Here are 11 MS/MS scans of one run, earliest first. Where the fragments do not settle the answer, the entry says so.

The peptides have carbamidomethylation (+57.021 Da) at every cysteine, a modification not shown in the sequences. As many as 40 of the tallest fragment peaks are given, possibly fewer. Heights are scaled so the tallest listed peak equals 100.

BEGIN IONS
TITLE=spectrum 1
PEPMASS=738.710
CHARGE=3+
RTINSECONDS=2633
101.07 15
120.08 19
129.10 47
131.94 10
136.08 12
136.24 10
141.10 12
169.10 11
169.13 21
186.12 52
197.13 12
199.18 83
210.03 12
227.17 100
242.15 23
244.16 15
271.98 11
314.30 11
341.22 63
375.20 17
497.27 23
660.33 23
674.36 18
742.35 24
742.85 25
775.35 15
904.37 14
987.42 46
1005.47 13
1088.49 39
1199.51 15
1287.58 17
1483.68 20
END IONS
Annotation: -
Sequences that fit: no peptide assigned

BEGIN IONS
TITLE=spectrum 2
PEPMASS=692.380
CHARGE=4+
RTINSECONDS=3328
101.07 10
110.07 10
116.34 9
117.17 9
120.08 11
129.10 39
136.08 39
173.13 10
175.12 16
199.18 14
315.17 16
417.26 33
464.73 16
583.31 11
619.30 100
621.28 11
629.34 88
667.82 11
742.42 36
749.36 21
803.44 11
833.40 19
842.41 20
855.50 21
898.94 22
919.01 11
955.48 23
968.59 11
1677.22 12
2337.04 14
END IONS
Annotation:
629.34,b5
742.42,b6
315.17,b5^2
175.12,y1
110.07,imm. H
101.07,imm. Q
Sequences that fit: {"KLCNLLVDVEEWGQVVIIHMLTR picked at isotope +1": "tentative, 60%"}

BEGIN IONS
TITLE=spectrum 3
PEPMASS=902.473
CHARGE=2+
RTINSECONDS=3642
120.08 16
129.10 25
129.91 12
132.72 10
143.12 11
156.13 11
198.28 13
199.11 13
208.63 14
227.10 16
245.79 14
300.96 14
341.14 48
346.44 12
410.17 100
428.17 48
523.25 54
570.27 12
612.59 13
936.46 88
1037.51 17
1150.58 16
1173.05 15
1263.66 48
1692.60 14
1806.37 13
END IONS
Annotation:
410.17,b4-H2O
936.46,y9
523.25,b5-H2O
1263.66,y12
341.14,b3
428.17,b4
129.10,y1-H2O
1037.51,y10
1150.58,y11
227.10,b2
199.11,a2
Sequences that fit: {"[Delta:H(2)C(2)]-EANSIIITPGYGLCAAK": "tentative, 40%"}

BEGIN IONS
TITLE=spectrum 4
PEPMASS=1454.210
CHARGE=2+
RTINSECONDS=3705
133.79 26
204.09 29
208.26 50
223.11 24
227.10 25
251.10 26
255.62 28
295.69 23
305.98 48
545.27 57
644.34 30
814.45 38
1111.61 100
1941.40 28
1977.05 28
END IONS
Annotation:
1111.61,y11
545.27,y5
814.45,y8
644.34,y6
251.10,b2
227.10,internal EP
223.11,a2
Sequences that fit: {"SYVSEPELATLSGDM[Oxidation]AQPSLGLVGPESR picked at isotope +1": "tentative, 50%", "SYVSEP[Oxidation]ELATLSGDMAQPSLGLVGPESR picked at isotope +1": "speculative, 5%"}
These differ only in where the modification sits.

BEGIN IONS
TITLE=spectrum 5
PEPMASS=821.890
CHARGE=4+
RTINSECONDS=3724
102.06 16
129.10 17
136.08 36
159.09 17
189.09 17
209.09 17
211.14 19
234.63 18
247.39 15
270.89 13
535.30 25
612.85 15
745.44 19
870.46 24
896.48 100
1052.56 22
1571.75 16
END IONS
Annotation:
896.48,y7
136.08,imm. Y
535.30,b5
1052.56,y9
745.44,b7
211.14,internal LP
159.09,imm. W
102.06,imm. E
Sequences that fit: {"VHGQLPLYGM[Oxidation]TIEESEDEWGVPHCLTLR picked at isotope +2": "tentative, 60%"}

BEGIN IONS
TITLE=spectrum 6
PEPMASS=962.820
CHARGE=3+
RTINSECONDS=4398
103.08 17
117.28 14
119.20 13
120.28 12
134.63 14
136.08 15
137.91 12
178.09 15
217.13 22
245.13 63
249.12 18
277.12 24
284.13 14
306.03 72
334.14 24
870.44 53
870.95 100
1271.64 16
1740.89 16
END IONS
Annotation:
870.95,b14^2
245.13,b2
217.13,a2
1271.64,y22^2
1740.89,b14
136.08,imm. Y
Sequences that fit: {"LMVHNWEYLGKQLQSEQPQTAAARS picked at isotope +1": "tentative, 60%"}

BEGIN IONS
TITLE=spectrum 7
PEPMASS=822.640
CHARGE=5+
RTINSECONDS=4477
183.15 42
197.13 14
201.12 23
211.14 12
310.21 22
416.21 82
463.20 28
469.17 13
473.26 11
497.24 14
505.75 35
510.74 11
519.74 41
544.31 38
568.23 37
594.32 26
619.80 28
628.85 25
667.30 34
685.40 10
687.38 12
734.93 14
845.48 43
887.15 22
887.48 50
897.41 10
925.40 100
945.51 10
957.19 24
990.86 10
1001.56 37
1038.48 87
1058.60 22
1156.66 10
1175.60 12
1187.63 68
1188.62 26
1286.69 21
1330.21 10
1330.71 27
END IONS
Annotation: -
Sequences that fit: unidentified

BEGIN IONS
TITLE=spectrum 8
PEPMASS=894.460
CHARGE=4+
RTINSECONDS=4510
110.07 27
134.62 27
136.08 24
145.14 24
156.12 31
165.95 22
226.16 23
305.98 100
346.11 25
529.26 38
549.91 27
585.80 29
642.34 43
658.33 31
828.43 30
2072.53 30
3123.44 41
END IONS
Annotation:
642.34,b11^2
529.26,b9^2
658.33,y6
828.43,y8
585.80,b10^2
110.07,imm. H
136.08,imm. Y
Sequences that fit: {"IRHHPANACLIPICSLYGAAVTTVEGIGSTHTR picked at isotope +2": "tentative, 60%"}

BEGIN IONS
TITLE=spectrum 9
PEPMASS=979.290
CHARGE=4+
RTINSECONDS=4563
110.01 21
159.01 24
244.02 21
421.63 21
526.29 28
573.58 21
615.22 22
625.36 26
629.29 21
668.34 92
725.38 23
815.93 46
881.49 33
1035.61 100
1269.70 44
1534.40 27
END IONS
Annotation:
1035.61,y9
668.34,b12^2
815.93,b15-H2O^2
1269.70,y11
881.49,b16^2
526.29,y4
625.36,y5
Sequences that fit: {"GEIETVKQLHEAIVTLGLAEPSTNISFPLVTVHLEK picked at isotope +1": "tentative, 55%"}

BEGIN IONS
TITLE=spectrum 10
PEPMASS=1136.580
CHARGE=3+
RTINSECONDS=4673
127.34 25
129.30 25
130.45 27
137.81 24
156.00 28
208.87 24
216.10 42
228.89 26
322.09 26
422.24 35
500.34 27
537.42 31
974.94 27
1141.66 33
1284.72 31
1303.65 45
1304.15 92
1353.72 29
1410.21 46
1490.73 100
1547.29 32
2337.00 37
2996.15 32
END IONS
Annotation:
1490.73,y26^2
1304.15,y23^2 M+1
1303.65,y23^2
216.10,b2
1547.29,y27^2
Sequences that fit: {"NTVLCN[Deamidated]VVEQFLQADLAREPPADVWTPPAR": "speculative, 20%", "NTVLCNVVEQFLQ[Deamidated]ADLAREPPADVWTPPAR": "speculative, 15%", "NTVLCNVVEQ[Deamidated]FLQADLAREPPADVWTPPAR": "speculative, 10%", "NTVLCNVVEQFLQADLAREPPADVWTPPAR picked at isotope +1": "speculative, 5%"}

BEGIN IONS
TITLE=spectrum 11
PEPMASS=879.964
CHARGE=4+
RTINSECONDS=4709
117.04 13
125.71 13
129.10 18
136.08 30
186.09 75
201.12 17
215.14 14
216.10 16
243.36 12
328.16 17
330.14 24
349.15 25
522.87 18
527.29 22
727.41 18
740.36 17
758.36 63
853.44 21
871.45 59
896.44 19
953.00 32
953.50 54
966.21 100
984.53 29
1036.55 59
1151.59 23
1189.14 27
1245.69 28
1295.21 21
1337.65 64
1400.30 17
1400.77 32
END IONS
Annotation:
1337.65,y10
758.36,b7
1036.55,y8
871.45,b8
953.50,y16^2 M+1
953.00,y16^2
984.53,b9
330.14,internal TNN
1151.59,y9
527.29,b10-H2O^2
853.44,b8-H2O
896.44,y15^2
129.10,y1-H2O
740.36,b7-H2O
328.16,internal NNV
Sequences that fit: {"[Delta:H(2)C(2)]-KQDATSTIISITNNVIGQGLVWDFVQSNWKK": "speculative, 30%"}

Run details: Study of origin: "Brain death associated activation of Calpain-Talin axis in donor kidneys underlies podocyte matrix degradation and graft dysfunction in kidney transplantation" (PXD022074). Sample from Homo sapiens. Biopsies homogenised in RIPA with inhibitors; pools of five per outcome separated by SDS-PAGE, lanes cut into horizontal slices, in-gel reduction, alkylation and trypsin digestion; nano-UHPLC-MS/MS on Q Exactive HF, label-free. Experimental condition: run type: fraction series; material: kidney cortex biopsy, pooled; fraction: gel slice 06. The proteins were cleaved with trypsin. Spectra from Q Exactive HF.